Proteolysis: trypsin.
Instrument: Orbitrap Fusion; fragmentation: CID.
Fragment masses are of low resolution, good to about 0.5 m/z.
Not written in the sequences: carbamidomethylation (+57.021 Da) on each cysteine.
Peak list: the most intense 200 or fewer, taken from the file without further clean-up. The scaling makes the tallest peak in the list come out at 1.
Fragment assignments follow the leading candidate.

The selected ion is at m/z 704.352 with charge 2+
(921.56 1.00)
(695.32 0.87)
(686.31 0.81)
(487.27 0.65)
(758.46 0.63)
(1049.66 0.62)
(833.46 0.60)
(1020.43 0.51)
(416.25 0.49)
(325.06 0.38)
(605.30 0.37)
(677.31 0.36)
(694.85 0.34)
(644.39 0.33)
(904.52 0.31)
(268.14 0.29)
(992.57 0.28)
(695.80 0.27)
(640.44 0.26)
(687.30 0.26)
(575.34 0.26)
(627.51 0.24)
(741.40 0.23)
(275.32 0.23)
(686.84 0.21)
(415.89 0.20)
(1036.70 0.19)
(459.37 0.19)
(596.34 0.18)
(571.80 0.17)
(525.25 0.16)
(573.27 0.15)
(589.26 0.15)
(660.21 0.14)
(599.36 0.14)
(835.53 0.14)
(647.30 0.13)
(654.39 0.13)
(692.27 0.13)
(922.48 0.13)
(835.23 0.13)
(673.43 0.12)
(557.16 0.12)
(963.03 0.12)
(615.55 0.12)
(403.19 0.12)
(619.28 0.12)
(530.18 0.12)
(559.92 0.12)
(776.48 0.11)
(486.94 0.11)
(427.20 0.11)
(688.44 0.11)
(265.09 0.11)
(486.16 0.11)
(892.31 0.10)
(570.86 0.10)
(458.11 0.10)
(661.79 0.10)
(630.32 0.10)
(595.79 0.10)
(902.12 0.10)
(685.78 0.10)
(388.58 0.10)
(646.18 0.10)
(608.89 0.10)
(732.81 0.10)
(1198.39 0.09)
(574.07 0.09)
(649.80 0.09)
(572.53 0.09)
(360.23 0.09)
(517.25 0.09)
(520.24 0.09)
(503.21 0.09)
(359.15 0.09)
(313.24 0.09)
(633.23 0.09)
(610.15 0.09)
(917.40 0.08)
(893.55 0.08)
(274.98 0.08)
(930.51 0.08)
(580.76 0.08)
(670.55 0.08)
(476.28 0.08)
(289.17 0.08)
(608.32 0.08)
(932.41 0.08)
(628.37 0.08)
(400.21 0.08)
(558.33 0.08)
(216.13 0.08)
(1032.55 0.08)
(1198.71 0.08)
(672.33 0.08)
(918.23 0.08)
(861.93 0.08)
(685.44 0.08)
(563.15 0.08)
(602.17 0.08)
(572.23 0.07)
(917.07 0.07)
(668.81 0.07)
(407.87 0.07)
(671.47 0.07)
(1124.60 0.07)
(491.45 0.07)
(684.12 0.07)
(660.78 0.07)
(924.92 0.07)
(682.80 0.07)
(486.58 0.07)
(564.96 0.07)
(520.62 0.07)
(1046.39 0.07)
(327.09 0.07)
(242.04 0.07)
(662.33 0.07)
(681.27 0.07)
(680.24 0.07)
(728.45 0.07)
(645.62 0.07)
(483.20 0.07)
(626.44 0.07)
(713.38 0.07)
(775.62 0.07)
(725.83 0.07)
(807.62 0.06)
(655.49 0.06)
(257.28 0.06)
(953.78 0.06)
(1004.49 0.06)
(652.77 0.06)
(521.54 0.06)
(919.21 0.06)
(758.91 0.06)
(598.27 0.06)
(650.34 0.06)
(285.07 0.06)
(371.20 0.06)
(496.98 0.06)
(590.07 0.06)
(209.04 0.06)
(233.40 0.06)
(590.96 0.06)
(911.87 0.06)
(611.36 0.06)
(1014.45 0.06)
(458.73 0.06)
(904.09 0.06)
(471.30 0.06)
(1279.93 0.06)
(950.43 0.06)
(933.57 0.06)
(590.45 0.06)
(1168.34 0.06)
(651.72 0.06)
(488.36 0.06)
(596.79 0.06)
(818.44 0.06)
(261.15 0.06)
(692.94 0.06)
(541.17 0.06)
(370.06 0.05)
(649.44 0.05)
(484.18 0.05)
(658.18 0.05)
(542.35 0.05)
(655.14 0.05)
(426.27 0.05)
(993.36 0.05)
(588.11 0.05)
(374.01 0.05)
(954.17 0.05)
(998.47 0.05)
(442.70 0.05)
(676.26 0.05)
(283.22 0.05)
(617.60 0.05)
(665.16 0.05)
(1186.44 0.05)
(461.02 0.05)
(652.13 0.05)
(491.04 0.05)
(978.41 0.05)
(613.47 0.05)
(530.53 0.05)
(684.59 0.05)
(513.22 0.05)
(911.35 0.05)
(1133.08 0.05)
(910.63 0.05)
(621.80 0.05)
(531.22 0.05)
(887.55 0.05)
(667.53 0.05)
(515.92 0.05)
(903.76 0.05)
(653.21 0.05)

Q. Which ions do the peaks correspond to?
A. 275.32 y2, 459.37 y4, 573.27 y5, 644.39 y6, 758.46 y7, 921.56 y8, 992.57 y9, 1049.66 y10, 605.30 y11²⁺, 359.15 b3, 416.25 b4, 487.27 b5, 650.34 b6, 1020.43 b10, 257.28 y2-H2O, 904.52 y8-NH3, 1032.55 y10-NH3, 932.41 b9-NH3, 695.32 precursor-H2O²⁺, 488.36 b5+i, 922.48 y8+i, 933.57 b9-NH3+i

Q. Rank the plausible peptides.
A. (fo)-GLCGAYNANAIKK (prob. 0.90)

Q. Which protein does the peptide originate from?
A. F-ATPase gamma subunit (AB1Y20_023323, A0AB34JGA5), residues 152 to 164.

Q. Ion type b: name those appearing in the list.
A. b3, b4, b5, b6 and b10.